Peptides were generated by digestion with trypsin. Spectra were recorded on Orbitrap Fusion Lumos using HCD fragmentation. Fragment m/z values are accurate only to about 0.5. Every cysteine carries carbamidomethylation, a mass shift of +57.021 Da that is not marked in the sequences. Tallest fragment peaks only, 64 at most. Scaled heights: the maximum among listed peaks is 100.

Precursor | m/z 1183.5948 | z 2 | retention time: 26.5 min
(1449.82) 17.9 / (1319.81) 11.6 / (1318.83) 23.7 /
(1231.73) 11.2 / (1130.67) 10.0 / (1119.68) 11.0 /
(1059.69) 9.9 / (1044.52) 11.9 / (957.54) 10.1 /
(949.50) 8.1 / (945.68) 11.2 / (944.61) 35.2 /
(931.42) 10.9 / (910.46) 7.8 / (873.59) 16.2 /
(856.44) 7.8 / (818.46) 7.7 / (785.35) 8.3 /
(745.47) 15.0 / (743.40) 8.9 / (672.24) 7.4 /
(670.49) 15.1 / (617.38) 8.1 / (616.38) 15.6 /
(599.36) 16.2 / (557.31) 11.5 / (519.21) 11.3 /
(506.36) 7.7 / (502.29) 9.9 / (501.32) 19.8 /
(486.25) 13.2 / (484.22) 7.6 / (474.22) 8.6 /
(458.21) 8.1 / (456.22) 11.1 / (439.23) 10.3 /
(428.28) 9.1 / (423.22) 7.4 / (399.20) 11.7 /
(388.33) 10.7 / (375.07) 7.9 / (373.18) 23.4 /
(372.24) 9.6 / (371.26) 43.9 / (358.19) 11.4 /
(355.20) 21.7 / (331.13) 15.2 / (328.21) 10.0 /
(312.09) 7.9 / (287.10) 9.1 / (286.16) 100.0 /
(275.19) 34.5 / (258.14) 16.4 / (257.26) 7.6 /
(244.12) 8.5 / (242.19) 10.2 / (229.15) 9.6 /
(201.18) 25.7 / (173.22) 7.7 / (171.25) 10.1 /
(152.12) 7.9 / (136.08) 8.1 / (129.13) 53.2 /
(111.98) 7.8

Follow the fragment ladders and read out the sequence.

The precursor, m/z 1183.5948 with charge state 2+, has neutral mass 2365.175 Da.

y ladder (C-terminus first), start = water + proton (19.018):
y2 275.19: +256.17 = a mass that would fit K/Q + K/Q
y3 388.33: +113.14 = L/I
y4 501.32: +112.99 = L/I
y5 616.38: +115.06 = D
y6 745.47: +129.09 = E
y7 873.59: +128.12 = K/Q
y8 944.61: +71.02 = A
y9 1059.69: +115.08 = D
y10 1130.67: +70.98 = A
y11 1231.73: +101.06 = T
y12 1318.83: +87.10 = S
y13 1449.82: +130.99 = M
Last y ion to MH+: 916.36 = a stretch that the mass alone does not identify

b ions: N-terminus first, starting mass one proton (1.007):
b2 171.25: +170.24 = a gap, perhaps A + V, or G + L/I
b3 286.16: +114.91 = D
b4 399.20: +113.04 = L/I
b5 486.25: +87.05 = S

Joining the ladders at b 486.25 and y 1449.82: 431.12 = a stretch that the mass alone does not identify

Reading, N- to C-terminus: <170.24>DLS<431.12>MSTADA(K/Q)EDLL<256.17> (unresolved stretches are given as masses). I and L are not distinguished.

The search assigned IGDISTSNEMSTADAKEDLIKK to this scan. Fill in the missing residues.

IG accounts for the 170.24 gap (calc. 170.106).
TSNE accounts for the 431.12 gap (calc. 431.165).
KK accounts for the 256.17 gap (calc. 256.190).
The peptide's calculated mass is 2365.168 Da.

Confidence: almost certain
Annotated peaks: 275.19 (y2), 388.33 (y3), 501.32 (y4), 616.38 (y5), 745.47 (y6), 873.59 (y7), 944.61 (y8), 1059.69 (y9), 1130.67 (y10), 1231.73 (y11), 1318.83 (y12), 1449.82 (y13), 171.25 (b2), 286.16 (b3), 399.20 (b4), 486.25 (b5), 129.13 (y1-H2O), 257.26 (y2-H2O), 599.36 (y5-NH3), 856.44 (y7-NH3), 258.14 (a3), 458.21 (a5), 371.26 (a4 or y3-NH3), 617.38 (y5+i), 945.68 (y8+i), 1319.81 (y12+i)